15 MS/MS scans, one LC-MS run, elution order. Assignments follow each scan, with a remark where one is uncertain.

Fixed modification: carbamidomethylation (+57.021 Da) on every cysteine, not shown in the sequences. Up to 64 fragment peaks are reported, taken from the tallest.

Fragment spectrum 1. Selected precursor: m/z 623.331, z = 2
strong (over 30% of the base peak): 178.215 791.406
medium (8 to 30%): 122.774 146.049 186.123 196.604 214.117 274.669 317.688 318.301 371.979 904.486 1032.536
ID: NVQLSESK(gg)AR
Confidence in the match: 90%
Not ruled out: none found
Modifications: a diglycine remnant of ubiquitin on K8 | Molecular formula: C50H88N18O19 | Calculated monoisotopic mass: 1244.6473 Da | Share of listed intensity explained: 40% | Bonds covered: 3 of 9 | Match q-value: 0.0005 | Measured neutral mass: 1244.647 Da | Residues the ladder does not order: N1-V2, S5-R10
Fragment annotation:
  186.123 a2
  214.117 b2
  791.406 y6
  904.486 y7
  1032.536 y8

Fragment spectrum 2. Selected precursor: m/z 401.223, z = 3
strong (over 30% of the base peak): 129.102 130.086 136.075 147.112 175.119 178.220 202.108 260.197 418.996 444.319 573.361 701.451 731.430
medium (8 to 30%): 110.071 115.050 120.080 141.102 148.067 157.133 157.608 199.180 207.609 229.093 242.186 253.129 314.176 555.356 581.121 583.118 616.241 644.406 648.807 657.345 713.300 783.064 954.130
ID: NNK(gg)SAEAILK
Confidence in the match: 99%
Not ruled out: none found
Modifications: a diglycine remnant of ubiquitin on K3 | Molecular formula: C50H88N16O18 | Calculated monoisotopic mass: 1200.6462 Da | Share of listed intensity explained: 39% | Bonds covered: 6 of 9 | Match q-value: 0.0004 | Measured neutral mass: 1200.647 Da | Residues the ladder does not order: S4-A5, A7-I8
Fragment annotation:
  129.102 y1-18
  130.086 y1-17
  147.112 y1
  229.093 b2
  242.186 y2-18
  260.197 y2
  444.319 y4
  555.356 y5-18
  573.361 y5
  731.430 y7

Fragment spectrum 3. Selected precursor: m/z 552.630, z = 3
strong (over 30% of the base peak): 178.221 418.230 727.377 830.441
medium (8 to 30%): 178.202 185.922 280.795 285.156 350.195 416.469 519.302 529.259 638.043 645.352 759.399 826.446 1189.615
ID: LK(gg)QNEVANVQPSSK
Confidence in the match: 90%
Not ruled out: none found
Modifications: a diglycine remnant of ubiquitin on K2 | Molecular formula: C69H118N22O25 | Calculated monoisotopic mass: 1654.8638 Da | Share of listed intensity explained: 53% | Bonds covered: 5 of 13 | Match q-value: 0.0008 | Measured neutral mass: 1654.868 Da | Residues the ladder does not order: L1-E5, V9-Q10, P11-K14
Fragment annotation:
  285.156 int. VAN
  418.230 y4
  529.259 y5-17
  645.352 y6
  727.377 b5
  759.399 y7
  826.446 b6
  830.441 y8

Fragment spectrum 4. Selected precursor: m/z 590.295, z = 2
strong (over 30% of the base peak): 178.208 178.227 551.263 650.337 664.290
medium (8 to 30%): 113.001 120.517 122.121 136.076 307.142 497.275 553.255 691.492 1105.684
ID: EASK(gg)VPFCK
Confidence in the match: 90%
Not ruled out: none found
Modifications: a diglycine remnant of ubiquitin on K4 | Molecular formula: C51H82N14O16S | Calculated monoisotopic mass: 1178.5754 Da | Share of listed intensity explained: 34% | Bonds covered: 3 of 8 | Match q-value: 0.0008 | Measured neutral mass: 1178.575 Da | Residues the ladder does not order: E1-K4, P6-F7, C8-K9
Fragment annotation:
  307.142 y2
  551.263 y4
  650.337 y5

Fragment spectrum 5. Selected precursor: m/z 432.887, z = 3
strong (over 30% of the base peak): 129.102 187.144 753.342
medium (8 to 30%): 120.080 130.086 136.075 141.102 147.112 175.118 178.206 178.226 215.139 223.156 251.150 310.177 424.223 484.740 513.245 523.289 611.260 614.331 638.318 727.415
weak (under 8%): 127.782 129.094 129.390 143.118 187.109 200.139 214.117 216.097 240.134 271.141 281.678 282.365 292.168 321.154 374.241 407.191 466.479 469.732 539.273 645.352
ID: TLSK(gg)DDVNYK
Confidence in the match: 99%
Not ruled out: none found
Modifications: a diglycine remnant of ubiquitin on K4 | Molecular formula: C55H89N15O21 | Calculated monoisotopic mass: 1295.6357 Da | Share of listed intensity explained: 52% | Bonds covered: 7 of 9 | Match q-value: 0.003 | Measured neutral mass: 1295.639 Da | Residues the ladder does not order: T1-L2, S3-K4
Fragment annotation:
  129.102 y1-18
  130.086 y1-17
  136.075 immonium Y
  147.112 y1
  187.144 a2
  214.117 int. VN
  215.139 b2
  292.168 y2-18
  310.177 y2
  407.191 y3-17
  424.223 y3
  523.289 y4
  638.318 y5
  753.342 y6

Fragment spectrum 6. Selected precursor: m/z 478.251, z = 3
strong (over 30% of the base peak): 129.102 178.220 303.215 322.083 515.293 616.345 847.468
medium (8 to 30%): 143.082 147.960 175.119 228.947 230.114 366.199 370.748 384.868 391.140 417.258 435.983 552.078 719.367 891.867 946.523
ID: AADTQVSETLK(gg)R
Confidence in the match: 90%
Not ruled out: none found
Modifications: a diglycine remnant of ubiquitin on K11 | Molecular formula: C58H101N19O23 | Calculated monoisotopic mass: 1431.7318 Da | Share of listed intensity explained: 22% | Bonds covered: 5 of 11 | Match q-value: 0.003 | Measured neutral mass: 1431.731 Da | Residues the ladder does not order: D3-Q5, S7-L10
Fragment annotation:
  143.082 b2
  175.119 y1
  230.114 a3
  417.258 y2
  847.468 y6
  946.523 y7

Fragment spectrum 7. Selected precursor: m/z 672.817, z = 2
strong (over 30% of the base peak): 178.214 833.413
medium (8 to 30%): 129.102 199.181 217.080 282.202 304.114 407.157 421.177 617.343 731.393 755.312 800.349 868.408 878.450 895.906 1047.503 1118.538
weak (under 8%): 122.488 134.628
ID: TDSYFNPK(gg)MK
Confidence in the match: 95%
Not ruled out: none found
Modifications: a diglycine remnant of ubiquitin on K8 | Molecular formula: C59H89N15O19S | Calculated monoisotopic mass: 1343.6180 Da | Share of listed intensity explained: 22% | Bonds covered: 5 of 9 | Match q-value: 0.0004 | Measured neutral mass: 1343.619 Da | Residues the ladder does not order: T1-D2, P7-K10
Fragment annotation:
  129.102 y1-18
  217.080 b2
  304.114 b3
  617.343 y4
  731.393 y5
  878.450 y6

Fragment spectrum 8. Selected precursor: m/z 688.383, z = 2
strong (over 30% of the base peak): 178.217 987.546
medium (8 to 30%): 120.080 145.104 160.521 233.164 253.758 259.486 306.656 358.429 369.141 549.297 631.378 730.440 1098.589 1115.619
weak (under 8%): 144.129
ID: IFQEQVEK(gg)LK
Confidence in the match: 70%
Not ruled out: IFQEQVEKLK(gg), probability 20%
The peaks do not settle the modification site.
Measured neutral mass: 1374.751 Da
Fragment annotation, taking the likeliest candidate:
  120.080 immonium F
  233.164 a2
  549.297 y8-18^2
  631.378 y4
  730.440 y5
  987.546 y7
  1098.589 y8-17
  1115.619 y8

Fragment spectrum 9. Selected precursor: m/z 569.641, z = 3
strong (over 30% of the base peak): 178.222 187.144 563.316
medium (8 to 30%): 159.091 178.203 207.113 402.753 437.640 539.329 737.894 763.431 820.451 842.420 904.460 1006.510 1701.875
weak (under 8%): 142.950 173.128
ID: TIQTLGSWGSLSK(gg)SK
Confidence in the match: 55%
Not ruled out: TIQTLGSWGSLSKSK(gg), probability 5%
The peaks do not settle the modification site.
Measured neutral mass: 1705.901 Da
Fragment annotation, taking the likeliest candidate:
  159.091 immonium W
  187.144 a2
  539.329 b5-18
  563.316 y4
  737.894 y13-18^2
  763.431 y6
  820.451 y7

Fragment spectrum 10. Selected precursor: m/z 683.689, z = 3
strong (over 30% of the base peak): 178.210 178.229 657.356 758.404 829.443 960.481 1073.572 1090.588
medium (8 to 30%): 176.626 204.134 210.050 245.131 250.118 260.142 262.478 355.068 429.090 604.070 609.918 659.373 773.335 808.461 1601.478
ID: KMPFTEK(gg)IMATPEQVGK
Confidence in the match: 80%
Not ruled out: K(gg)MPFTEKIMATPEQVGK, probability 10%
The peaks do not settle the modification site.
Measured neutral mass: 2048.045 Da
Fragment annotation, taking the likeliest candidate:
  204.134 y2
  245.131 int. IM
  260.142 b2
  657.356 y6
  758.404 y7
  829.443 y8
  960.481 y9
  1073.572 y10

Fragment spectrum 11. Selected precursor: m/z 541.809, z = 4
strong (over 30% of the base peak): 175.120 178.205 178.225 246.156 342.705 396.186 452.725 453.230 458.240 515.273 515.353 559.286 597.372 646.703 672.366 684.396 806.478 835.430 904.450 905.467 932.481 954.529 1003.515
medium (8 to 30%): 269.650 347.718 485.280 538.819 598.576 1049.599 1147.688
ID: IPEDQHALLVK(gg)YQGLVVK
Confidence in the match: 90%
Not ruled out: none found
Modifications: a diglycine remnant of ubiquitin on K11 | Molecular formula: C99H162N26O28 | Calculated monoisotopic mass: 2163.2052 Da | Share of listed intensity explained: 24% | Bonds covered: 5 of 17 | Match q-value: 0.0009 | Measured neutral mass: 2163.207 Da | Residues the ladder does not order: I1-A7, V10-K11, Y12-Q13, G14-K18
Fragment annotation:
  396.186 b7^2
  452.725 b8^2
  453.230 b8^2+i
  515.353 y5
  806.478 y7
  904.450 b8
  1147.688 y9

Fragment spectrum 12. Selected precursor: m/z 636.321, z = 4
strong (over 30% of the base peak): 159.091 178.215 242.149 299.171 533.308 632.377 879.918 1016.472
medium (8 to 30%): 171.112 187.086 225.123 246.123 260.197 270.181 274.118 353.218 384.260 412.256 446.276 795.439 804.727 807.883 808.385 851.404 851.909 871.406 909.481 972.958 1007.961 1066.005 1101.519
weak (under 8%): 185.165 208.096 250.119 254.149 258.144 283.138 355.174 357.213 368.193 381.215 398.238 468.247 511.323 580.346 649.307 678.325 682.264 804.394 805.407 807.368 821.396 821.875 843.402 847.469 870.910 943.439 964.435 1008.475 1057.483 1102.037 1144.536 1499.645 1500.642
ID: QLGCPFSFAMFRFGQAVTRHGK
Confidence in the match: 90%
Not ruled out: none found
Modifications: only the fixed ones | Molecular formula: C115H172N34O28S2 | Calculated monoisotopic mass: 2541.2522 Da | Share of listed intensity explained: 15% | Bonds covered: 6 of 21 | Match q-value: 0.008 | Measured neutral mass: 2541.255 Da | Residues the ladder does not order: C4-A9, M10-V17, T18-R19, H20-K22
Fragment annotation:
  225.123 b2-17
  242.149 b2
  299.171 b3
  805.407 y21^3
  964.435 b17-17^2
  972.958 b17^2
  1008.475 b9
  1101.519 b19^2

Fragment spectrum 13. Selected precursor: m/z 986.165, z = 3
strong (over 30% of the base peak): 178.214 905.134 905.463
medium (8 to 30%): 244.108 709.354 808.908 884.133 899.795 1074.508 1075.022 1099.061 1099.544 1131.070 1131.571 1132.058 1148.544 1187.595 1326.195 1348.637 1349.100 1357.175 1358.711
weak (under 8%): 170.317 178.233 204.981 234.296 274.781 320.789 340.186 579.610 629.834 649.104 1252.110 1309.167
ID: GWPLELLCEK(gg)SIGTANRPM(ox)GAGEALR
Confidence in the match: 60%
Not ruled out: none found
Measured neutral mass: 2955.473 Da
Fragment annotation:
  244.108 b2
  808.908 y16^2
  1074.508 y19^2
  1099.061 y20-64^2
  1131.070 y20^2
  1131.571 y20^2+i
  1187.595 y11
  1252.110 y22^2
  1357.175 y24^2

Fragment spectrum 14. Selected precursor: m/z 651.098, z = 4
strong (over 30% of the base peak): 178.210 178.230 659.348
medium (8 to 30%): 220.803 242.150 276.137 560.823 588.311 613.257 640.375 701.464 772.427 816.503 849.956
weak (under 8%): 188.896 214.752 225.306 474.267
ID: FQALKPK(gg)LLDTVDDMLANDIAR
Confidence in the match: 45%
Not ruled out: FQALK(gg)PKLLDTVDDMLANDIAR, probability 45%
The peaks do not settle the modification site.
Measured neutral mass: 2600.363 Da
Fragment annotation, taking the likeliest candidate:
  276.137 b2
  474.267 y4
  588.311 y5
  659.348 y6
  772.427 y7
  849.956 b14^2

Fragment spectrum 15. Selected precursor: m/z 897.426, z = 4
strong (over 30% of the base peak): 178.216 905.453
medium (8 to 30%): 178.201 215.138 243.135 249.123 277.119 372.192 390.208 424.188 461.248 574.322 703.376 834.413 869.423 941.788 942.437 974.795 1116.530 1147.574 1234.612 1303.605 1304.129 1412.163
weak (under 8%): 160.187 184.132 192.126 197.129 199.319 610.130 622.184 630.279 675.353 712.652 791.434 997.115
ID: ELFEFVTDPSITHENMDAYLSK(gg)AMEIASQR
Confidence in the match: 90%
Not ruled out: none found
Modifications: a diglycine remnant of ubiquitin on K22 | Molecular formula: C156H240N40O53S2 | Calculated monoisotopic mass: 3585.6756 Da | Share of listed intensity explained: 51% | Bonds covered: 10 of 29 | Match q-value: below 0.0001 | Measured neutral mass: 3585.675 Da | Residues the ladder does not order: E1-L2, E4-D8, P9-L20, A27-R30
Fragment annotation:
  215.138 a2
  243.135 b2
  249.123 int. FE-28
  277.119 int. FE
  372.192 b3-18
  390.208 b3
  424.188 int. FEF
  461.248 y4
  574.322 y5
  703.376 y6
  834.413 y7
  869.423 y22^3
  905.453 y8
  1147.574 y9
  1234.612 y10
  1303.605 y22^2

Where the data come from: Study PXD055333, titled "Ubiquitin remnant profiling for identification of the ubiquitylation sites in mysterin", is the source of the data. Derived from Homo sapiens. Experimental condition: strain: HEK293T; material: cells; genotype: mysterin RING finger mutant (H4014N) overexpression; extract: K-ε-GG ubiquitin remnant peptide enrichment. The sample was digested using trypsin. MS/MS on Orbitrap Fusion Lumos, fragmentation by HCD.